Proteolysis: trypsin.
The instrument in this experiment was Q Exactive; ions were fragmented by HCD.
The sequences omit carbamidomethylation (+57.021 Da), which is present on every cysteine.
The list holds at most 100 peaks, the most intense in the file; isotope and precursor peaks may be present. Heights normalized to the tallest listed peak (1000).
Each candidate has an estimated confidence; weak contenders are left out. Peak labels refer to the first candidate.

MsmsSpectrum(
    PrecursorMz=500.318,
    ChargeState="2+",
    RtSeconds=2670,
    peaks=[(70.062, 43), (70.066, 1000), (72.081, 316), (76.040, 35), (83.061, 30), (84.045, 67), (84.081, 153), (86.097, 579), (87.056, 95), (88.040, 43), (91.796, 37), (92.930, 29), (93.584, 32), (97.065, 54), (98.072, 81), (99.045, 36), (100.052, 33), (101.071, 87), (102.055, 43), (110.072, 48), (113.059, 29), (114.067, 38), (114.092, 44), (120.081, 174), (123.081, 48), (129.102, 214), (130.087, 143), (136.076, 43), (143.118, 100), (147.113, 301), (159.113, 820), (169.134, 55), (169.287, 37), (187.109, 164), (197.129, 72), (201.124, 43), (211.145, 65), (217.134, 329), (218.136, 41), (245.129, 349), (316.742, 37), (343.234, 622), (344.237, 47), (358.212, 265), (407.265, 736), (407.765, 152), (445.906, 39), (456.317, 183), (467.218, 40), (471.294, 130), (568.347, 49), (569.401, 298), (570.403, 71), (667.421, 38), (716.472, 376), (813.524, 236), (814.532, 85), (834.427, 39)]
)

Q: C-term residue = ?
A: It is lysine (K).

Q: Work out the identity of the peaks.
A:
70.066 → Imm-P
72.081 → Imm-V
84.081 → Imm-K-NH3
86.097 → Imm-L/I
120.081 → Imm-F
129.102 → y1-H2O
130.087 → y1-NH3
147.113 → y1
159.113 → a2
169.134 → int. VP-CO
187.109 → b2
197.129 → int. VP
211.145 → int. LP
217.134 → int. PF-CO
218.136 → int. PF-CO M+1
245.129 → int. PF
343.234 → y3
344.237 → y3 M+1
358.212 → int. PFI
407.265 → y7++
407.765 → y7++ M+1
456.317 → y4
471.294 → int. PFIL
568.347 → int. PFILP
569.401 → y5
570.403 → y5 M+1
667.421 → int. PFILPV
716.472 → y6
813.524 → y7
814.532 → y7 M+1

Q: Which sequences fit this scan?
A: {"SVPFILPVK": 0.99}